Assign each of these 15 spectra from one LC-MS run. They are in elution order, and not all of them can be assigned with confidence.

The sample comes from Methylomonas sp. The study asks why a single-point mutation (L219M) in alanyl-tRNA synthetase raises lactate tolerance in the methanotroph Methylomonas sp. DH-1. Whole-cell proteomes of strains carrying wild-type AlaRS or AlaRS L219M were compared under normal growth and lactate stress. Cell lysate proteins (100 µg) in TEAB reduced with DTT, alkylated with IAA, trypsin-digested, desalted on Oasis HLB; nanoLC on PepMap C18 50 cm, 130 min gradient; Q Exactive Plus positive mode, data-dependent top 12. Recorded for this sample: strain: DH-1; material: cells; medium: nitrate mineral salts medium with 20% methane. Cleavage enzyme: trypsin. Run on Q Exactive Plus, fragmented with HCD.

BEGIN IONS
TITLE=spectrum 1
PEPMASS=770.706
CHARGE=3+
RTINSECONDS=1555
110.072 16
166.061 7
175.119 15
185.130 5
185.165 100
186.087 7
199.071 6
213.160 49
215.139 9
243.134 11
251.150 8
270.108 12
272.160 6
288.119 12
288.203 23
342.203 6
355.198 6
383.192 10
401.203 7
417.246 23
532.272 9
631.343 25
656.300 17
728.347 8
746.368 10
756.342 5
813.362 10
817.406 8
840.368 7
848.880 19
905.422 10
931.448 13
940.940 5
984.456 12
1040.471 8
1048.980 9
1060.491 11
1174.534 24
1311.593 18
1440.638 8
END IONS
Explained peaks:
- 175.12: y1
- 288.20: y2
- 417.25: y3
- 532.27: y4
- 631.34: y5
- 746.37: y6
- 817.41: y7
- 931.45: y8
- 1060.49: y9
- 1174.53: y10
- 1311.59: y11
- 656.30: y11^2+
- 1440.64: y12
- 756.34: y13^2+
- 813.36: y14^2+
- 848.88: y15^2+
- 905.42: y16^2+
- 940.94: y17^2+
- 984.46: y18^2+
- 1048.98: y19^2+
- 213.16: b2
- 342.20: b3
- 840.37: y15-NH3^2+
- 1040.47: y19-NH3^2+
- 185.17: a2
- 185.13: internal AI
- 186.09: internal AN
- 215.14: internal LE-CO
- 243.13: internal LE
- 270.11: internal ESA-H2O
- 272.16: internal SAI
- 288.12: internal ESA
- 401.20: internal LESA
- 110.07: imm(H)
Peptide call: VLESAIANAEHNENADVDELR via the M+1 peak
Conf.: 0.99
Alternatives: -
Intensity explained: 92%

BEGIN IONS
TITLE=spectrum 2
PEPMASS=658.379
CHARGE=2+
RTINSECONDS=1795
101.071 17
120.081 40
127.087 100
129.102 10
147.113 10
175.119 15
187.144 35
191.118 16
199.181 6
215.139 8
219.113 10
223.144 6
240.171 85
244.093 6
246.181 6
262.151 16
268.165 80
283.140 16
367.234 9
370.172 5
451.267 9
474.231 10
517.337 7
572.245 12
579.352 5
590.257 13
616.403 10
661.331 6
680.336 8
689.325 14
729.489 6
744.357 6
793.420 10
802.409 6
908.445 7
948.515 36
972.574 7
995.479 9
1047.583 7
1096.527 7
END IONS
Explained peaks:
- 147.11: y1
- 246.18: y2
- 517.34: y5
- 616.40: y6
- 729.49: y7
- 972.57: y10
- 215.14: b2
- 129.10: y1-H2O
- 187.14: a2
Peptide call: TLQ[Deamidated]DGAIVTGIVK
Conf.: 0.65
Alternatives: TLQDGAIVTGIVK via the M+1 peak [0.20]

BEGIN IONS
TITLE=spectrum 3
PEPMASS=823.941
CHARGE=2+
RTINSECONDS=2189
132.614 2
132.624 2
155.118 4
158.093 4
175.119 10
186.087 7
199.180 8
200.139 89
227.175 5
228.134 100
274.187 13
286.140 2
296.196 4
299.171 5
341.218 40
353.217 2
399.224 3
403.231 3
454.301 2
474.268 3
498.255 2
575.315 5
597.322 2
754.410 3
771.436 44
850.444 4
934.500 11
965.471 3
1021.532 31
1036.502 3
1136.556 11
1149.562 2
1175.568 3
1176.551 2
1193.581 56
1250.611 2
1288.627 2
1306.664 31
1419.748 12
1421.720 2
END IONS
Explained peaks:
- 175.12: y1
- 274.19: y2
- 403.23: y3
- 474.27: y4
- 575.32: y5
- 771.44: y7
- 934.50: y8
- 1021.53: y9
- 1136.56: y10
- 1193.58: y11
- 1306.66: y12
- 1419.75: y13
- 228.13: b2
- 341.22: b3
- 454.30: b4
- 158.09: y1-NH3
- 754.41: y7-NH3
- 1175.57: y11-H2O
- 1176.55: y11-NH3
- 200.14: a2
- 199.18: internal LL-CO
- 227.18: internal LL
- 286.14: internal LGD
- 399.22: internal LLGD
- 498.26: internal PVTAE
- 597.32: internal PVTAEV
Peptide call: [Carbamidomethyl]-GLLLGDSYPVTAEVR
Conf.: 0.70
Alternatives: -

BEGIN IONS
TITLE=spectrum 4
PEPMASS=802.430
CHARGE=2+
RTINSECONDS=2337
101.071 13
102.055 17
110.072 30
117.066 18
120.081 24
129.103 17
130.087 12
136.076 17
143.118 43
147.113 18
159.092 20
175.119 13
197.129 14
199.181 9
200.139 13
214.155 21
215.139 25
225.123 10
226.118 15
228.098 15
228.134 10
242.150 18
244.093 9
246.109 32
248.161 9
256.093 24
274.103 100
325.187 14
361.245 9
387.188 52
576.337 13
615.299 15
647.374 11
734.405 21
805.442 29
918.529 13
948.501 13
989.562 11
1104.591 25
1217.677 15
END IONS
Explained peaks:
- 147.11: y1
- 248.16: y2
- 361.25: y3
- 576.34: y5
- 647.37: y6
- 734.41: y7
- 805.44: y8
- 918.53: y9
- 989.56: y10
- 1104.59: y11
- 1217.68: y12
- 274.10: b2
- 387.19: b3
- 615.30: b5
- 129.10: y1-H2O
- 130.09: y1-NH3
- 256.09: b2-H2O
- 117.07: a1
- 246.11: a2
- 197.13: internal LT-H2O
- 214.16: internal QL-CO
- 215.14: internal LT
- 242.15: internal QL
- 101.07: imm(Q)
- 102.06: imm(E)
Peptide call: [Carbamidomethyl]-SELIDAIASASQLTK
Conf.: 0.70
Alternatives: -

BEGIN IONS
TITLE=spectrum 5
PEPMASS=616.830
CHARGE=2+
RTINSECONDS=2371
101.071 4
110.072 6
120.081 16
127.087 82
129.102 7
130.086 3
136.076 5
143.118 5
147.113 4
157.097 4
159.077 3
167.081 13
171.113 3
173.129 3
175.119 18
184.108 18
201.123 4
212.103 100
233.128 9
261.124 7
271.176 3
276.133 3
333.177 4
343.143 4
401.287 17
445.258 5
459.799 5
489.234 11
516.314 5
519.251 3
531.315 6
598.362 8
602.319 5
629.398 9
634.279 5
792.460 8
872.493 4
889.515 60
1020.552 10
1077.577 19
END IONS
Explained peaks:
- 175.12: y1
- 519.25: y5
- 634.28: y6
Peptide call: LAGELLDASEGR via the M+2 peak
Conf.: 0.40
Alternatives: KM[Oxidation]VVRNEQGR [0.10]

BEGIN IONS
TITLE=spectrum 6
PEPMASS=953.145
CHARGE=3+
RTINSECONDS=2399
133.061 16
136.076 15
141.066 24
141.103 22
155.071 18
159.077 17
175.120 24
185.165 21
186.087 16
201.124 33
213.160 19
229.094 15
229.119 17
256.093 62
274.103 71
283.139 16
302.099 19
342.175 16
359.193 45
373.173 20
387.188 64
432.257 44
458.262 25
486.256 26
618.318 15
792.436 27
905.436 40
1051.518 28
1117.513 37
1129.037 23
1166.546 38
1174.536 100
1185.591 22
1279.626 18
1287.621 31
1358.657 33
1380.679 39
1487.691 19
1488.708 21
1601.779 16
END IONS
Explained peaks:
- 175.12: y1
- 432.26: y3
- 618.32: y5
- 905.44: y8
- 1117.51: y10
- 1174.54: y11
- 1287.62: y12
- 1358.66: y13
- 1487.69: y14
- 159.08: b2
- 274.10: b3
- 387.19: b4
- 486.26: b5
- 141.07: b2-H2O
- 256.09: b3-H2O
- 359.19: a4
- 458.26: a5
- 185.17: internal IV-CO
- 186.09: internal NA
- 201.12: internal DI-CO
- 213.16: internal IV
- 229.09: internal GGN
- 229.12: internal DI
- 373.17: internal DKE
Peptide call: GTDIVLGGNLNAELEALGPDASEADKER via the M+3 peak
Conf.: 0.45
Alternatives: GTDIVLGGNLN[Deamidated]AELEALGPDASEADKER via the M+2 peak [0.20]; GTDIVLGGN[Deamidated]LNAELEALGPDASEADKER via the M+2 peak [0.20]

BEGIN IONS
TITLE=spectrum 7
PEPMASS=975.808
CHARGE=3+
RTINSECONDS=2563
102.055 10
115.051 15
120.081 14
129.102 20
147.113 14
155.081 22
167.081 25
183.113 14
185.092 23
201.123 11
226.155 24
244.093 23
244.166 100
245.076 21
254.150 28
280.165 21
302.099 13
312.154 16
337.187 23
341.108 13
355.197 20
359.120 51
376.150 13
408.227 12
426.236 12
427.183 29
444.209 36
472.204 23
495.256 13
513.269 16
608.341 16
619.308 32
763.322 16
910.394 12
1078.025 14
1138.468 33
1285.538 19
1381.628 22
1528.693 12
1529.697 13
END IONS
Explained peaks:
- 147.11: y1
- 244.17: y2
- 619.31: y5
- 1381.63: y12
- 1528.69: y13
- 115.05: b2
- 244.09: b3
- 359.12: b4
- 472.20: b5
- 129.10: y1-H2O
- 226.16: y2-H2O
- 341.11: b4-H2O
- 444.21: a5
- 254.15: internal PGV
- 302.10: internal GED
- 355.20: internal SIPG
- 376.15: internal PYD
- 426.24: internal PGVTA
- 513.27: internal PGVTAS
- 102.06: imm(E)
- 120.08: imm(F)
- 1529.70: y13 M+1
Peptide call: GGEDLPSIPGVTASIFPDDYSGKPYDPK via the M+3 peak
Conf.: 0.90
Alternatives: -
Intensity explained: 61%

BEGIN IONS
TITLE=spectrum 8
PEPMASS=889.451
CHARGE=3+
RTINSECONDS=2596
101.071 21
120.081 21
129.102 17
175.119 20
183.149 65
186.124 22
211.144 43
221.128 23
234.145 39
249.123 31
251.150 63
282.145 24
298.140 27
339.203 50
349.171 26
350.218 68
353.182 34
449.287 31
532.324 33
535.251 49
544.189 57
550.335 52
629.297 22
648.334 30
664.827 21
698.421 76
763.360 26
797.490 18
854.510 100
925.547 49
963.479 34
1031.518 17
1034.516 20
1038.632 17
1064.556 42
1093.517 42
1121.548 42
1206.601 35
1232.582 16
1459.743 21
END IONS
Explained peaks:
- 234.15: y2
- 349.17: y3
- 535.25: y4
- 648.33: y5
- 763.36: y6
- 963.48: y8
- 1034.52: y9
- 1121.55: y10
- 1459.74: y13
- 251.15: b2
- 350.22: b3
- 449.29: b4
- 550.34: b5
- 1093.52: b10
- 1206.60: b11
- 129.10: y1-H2O
- 1232.58: y11-NH3
- 532.32: b5-H2O
- 183.15: internal IP-CO
- 211.14: internal IP
- 339.20: internal PLQ
- 544.19: internal PN[Deamidated]DTD
- 101.07: imm(Q)
Peptide call: LHVVTPN[Deamidated]DTDIPLQSASLDIWDSK via the M+1 peak
Conf.: 0.90
Alternatives: -
Intensity explained: 61%

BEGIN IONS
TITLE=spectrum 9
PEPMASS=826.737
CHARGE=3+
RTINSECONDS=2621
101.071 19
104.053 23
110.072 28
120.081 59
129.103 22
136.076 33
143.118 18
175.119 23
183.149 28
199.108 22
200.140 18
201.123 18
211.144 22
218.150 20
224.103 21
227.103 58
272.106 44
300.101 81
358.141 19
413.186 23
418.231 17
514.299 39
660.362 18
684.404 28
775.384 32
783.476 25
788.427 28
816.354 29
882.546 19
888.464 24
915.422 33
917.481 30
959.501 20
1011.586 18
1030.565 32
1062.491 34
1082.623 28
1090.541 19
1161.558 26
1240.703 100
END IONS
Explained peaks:
- 218.15: y2
- 418.23: y4
- 660.36: y6
- 775.38: y7
- 888.46: y8
- 959.50: y9
- 1090.54: y10
- 816.35: b7
- 915.42: b8
- 1062.49: b9
- 1161.56: b10
- 129.10: y1-H2O
- 200.14: y2-H2O
- 201.12: y2-NH3
- 358.14: internal PEM
- 104.05: imm(M)
- 110.07: imm(H)
- 120.08: imm(F)
- 136.08: imm(Y)
Peptide call: ESYEVHAVFVPEMAIDLEAEAK via the M+1 peak
Conf.: 0.99
Alternatives: -
Intensity explained: 41%

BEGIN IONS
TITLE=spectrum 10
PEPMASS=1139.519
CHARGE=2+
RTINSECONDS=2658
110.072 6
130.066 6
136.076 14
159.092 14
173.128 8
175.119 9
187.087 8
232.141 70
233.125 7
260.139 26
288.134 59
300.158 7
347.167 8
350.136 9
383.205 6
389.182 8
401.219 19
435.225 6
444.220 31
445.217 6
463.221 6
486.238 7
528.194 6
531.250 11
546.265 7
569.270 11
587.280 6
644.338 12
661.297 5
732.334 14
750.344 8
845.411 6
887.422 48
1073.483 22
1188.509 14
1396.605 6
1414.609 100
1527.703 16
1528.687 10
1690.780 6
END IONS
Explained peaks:
- 175.12: y1
- 232.14: y2
- 347.17: y3
- 444.22: y4
- 531.25: y5
- 644.34: y6
- 887.42: y9
- 1073.48: y11
- 1188.51: y12
- 1414.61: y14
- 1527.70: y15
- 1690.78: y16
- 288.13: b2
- 401.22: b3
- 587.28: b5
- 750.34: b6
- 1396.61: y14-H2O
- 383.21: b3-H2O
- 569.27: b5-H2O
- 732.33: b6-H2O
- 845.41: b7-H2O
- 260.14: a2
- 300.16: internal LAD
- 350.14: internal ADY
- 463.22: internal LADY
- 486.24: internal WLAD
- 528.19: internal PEDAD
- 136.08: imm(Y)
- 159.09: imm(W)
Peptide call: TWLADYLPEDADGGELSPDGR via the M+1 peak
Conf.: 0.99
Alternatives: -
Intensity explained: 88%

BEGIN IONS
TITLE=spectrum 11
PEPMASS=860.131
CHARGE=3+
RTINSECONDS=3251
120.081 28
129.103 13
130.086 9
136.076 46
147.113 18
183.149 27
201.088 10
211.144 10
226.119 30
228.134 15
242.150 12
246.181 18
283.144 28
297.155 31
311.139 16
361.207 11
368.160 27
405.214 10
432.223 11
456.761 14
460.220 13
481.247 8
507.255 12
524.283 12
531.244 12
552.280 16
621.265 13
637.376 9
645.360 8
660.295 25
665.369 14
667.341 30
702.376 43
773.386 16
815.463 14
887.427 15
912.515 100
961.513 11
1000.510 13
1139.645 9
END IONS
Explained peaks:
- 147.11: y1
- 246.18: y2
- 361.21: y3
- 645.36: y6
- 702.38: y7
- 815.46: y8
- 912.52: y9
- 456.76: y9^2+
- 1139.65: y11
- 311.14: b2
- 368.16: b3
- 481.25: b4
- 552.28: b5
- 665.37: b6
- 961.51: b9
- 129.10: y1-H2O
- 130.09: y1-NH3
- 283.14: a2
- 524.28: a5
- 183.15: internal LP-CO
- 201.09: internal AE
- 211.14: internal LP
- 226.12: internal PQ
- 228.13: internal LN
- 242.15: internal GLA
- 297.16: internal PQA
- 405.21: internal YGLA
- 460.22: internal PQAY
- 660.30: internal PQAYAE
- 120.08: imm(F)
- 136.08: imm(Y)
Peptide call: FYGLALPQAYAELNLPIGNGIDVK via the M+2 peak
Conf.: 0.99
Alternatives: -
Intensity explained: 83%

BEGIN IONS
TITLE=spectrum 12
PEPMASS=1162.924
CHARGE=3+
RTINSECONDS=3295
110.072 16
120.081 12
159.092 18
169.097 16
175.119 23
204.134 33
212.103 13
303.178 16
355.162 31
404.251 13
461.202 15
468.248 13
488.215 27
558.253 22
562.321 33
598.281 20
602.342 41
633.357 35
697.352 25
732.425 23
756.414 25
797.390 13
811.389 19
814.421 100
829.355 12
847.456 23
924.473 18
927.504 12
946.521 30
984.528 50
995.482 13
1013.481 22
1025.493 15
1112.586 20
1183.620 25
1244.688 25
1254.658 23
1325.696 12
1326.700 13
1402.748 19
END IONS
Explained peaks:
- 204.13: y2
- 404.25: y4
- 562.32: y6
- 633.36: y7
- 732.43: y8
- 847.46: y9
- 946.52: y10
- 1244.69: y13
- 1402.75: y15
- 829.36: b8
- 1013.48: b10
- 598.28: internal PGSELN
- 120.08: imm(F)
Peptide call: LGEDEGVELAPGSELNVNLFSAGQIVDVAGTSIGK via the M+1 peak
Conf.: 0.55
Alternatives: LGEDEGVELAPGSELNVN[Deamidated]LFSAGQIVDVAGTSIGK [0.20]; LGEDEGVELAPGSELN[Deamidated]VNLFSAGQIVDVAGTSIGK [0.15]

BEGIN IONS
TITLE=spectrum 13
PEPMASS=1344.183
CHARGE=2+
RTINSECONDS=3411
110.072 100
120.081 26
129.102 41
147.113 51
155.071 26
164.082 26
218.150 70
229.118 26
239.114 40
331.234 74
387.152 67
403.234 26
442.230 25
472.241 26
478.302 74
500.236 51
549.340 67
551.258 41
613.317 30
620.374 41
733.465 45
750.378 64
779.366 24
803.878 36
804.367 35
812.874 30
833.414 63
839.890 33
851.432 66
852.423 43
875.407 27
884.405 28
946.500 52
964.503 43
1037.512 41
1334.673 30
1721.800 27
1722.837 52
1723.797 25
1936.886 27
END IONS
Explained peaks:
- 147.11: y1
- 218.15: y2
- 331.23: y3
- 478.30: y4
- 549.34: y5
- 620.37: y6
- 733.47: y7
- 387.15: b4
- 500.24: b5
- 613.32: b6
- 750.38: b7
- 851.43: b8
- 964.50: b9
- 812.87: b16^2+
- 129.10: y1-H2O
- 852.42: y18-H2O^2+
- 833.41: b8-H2O
- 946.50: b9-H2O
- 803.88: b16-H2O^2+
- 804.37: b16-NH3^2+
- 875.41: b18-NH3^2+
- 472.24: a5
- 229.12: internal DI
- 239.11: internal HT
- 403.23: internal LAAF
- 110.07: imm(H)
- 120.08: imm(F)
Peptide call: DGVDILHTIGGDDTNTAAADLAAFLAK via the M+2 peak
Conf.: 0.85
Alternatives: DGVDILHTIGGDDTN[Deamidated]TAAADLAAFLAK via the M+1 peak [0.05]
Intensity explained: 76%

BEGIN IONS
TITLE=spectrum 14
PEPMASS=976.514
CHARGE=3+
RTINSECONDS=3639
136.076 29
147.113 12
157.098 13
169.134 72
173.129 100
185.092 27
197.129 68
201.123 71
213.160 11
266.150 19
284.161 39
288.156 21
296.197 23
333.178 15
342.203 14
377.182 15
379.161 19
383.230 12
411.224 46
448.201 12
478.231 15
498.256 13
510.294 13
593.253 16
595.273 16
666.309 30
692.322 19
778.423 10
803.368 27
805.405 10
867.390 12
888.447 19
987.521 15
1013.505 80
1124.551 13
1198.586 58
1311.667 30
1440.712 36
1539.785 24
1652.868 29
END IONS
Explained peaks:
- 147.11: y1
- 333.18: y3
- 448.20: y4
- 595.27: y5
- 666.31: y6
- 803.37: y7
- 1013.51: y9
- 1198.59: y11
- 1311.67: y12
- 1440.71: y13
- 1539.79: y14
- 1652.87: y15
- 201.12: b2
- 288.16: b3
- 498.26: y9-H2O^2+
- 173.13: a2
- 157.10: internal SP-CO
- 169.13: internal PV-CO
- 185.09: internal SP
- 197.13: internal PV
- 213.16: internal VL
- 266.15: internal SPV-H2O
- 284.16: internal SPV
- 296.20: internal PVV
- 342.20: internal LVE
- 377.18: internal NYV
- 379.16: internal TNY
- 383.23: internal SPVV
- 411.22: internal PVVD
- 478.23: internal VTNY
- 510.29: internal PVVDV
- 136.08: imm(Y)
Peptide call: SLSPVVDVTNYVLVELGQPLHAFDADK via the M+1 peak
Conf.: 0.98
Alternatives: -
Intensity explained: 90%

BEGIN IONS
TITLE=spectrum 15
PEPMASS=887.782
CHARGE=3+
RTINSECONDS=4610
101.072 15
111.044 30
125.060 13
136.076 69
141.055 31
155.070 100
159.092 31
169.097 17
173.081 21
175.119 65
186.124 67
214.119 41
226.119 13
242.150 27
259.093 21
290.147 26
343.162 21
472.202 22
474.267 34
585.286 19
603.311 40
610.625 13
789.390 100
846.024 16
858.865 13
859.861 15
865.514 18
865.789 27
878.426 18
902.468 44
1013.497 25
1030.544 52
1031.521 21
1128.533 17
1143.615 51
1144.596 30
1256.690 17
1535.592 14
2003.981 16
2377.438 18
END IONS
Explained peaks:
- 175.12: y1
- 290.15: y2
- 474.27: y4
- 603.31: y5
- 789.39: y6
- 902.47: y7
- 1030.54: y8
- 1143.62: y9
- 1256.69: y10
- 214.12: b2
- 343.16: b3
- 472.20: b4
- 585.29: b5
- 1013.50: y8-NH3
- 186.12: a2
- 242.15: internal LQ
- 259.09: internal EE
- 101.07: imm(Q)
- 136.08: imm(Y)
- 159.09: imm(W)
Peptide call: NVEELQWDLNYLLQLWEAIDR via the M+1 peak
Conf.: 0.85
Alternatives: NVEELQWDLN[Deamidated]YLLQLWEAIDR [0.10]; NVEELQ[Deamidated]WDLNYLLQLWEAIDR [0.05]
Intensity explained: 63%